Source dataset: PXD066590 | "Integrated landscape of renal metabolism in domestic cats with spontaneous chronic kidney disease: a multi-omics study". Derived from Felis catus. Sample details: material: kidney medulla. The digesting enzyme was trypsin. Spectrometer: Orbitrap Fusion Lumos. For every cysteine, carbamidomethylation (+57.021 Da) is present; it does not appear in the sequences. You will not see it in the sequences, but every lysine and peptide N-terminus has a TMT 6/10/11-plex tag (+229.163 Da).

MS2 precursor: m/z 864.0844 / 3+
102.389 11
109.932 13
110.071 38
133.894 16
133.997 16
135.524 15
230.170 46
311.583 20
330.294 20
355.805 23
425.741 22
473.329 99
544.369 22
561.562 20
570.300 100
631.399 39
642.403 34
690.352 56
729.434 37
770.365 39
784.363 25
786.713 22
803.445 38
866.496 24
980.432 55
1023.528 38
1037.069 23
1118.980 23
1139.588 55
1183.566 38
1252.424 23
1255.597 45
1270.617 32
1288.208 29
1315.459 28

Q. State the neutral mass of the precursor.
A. 2589.231 Da, where the mass equals 3 times (m/z − 1.00728).

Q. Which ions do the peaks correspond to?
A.
y2 473.329
y3 544.369
y4 631.399
y6 803.445
y8 1023.528
y9 1183.566
b4 642.403
b5 729.434
b6 866.496
b9 1139.588
b9^2+ 570.300
b10 1270.617
b12^2+ 784.363
b16^2+ 980.432
imm H 110.071
tag ion 230.170

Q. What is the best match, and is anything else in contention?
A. LEAVSHASDMHCGYGDSAPK, 99%

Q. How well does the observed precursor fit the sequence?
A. The mass error is -1.7 ppm, as the calculated m/z is 864.0859.

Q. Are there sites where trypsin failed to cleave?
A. No missed sites.

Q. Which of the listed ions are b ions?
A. b4, b5, b6, b9, b10, b12 and b16.

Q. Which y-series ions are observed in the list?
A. y2, y3, y4, y6, y8 and y9.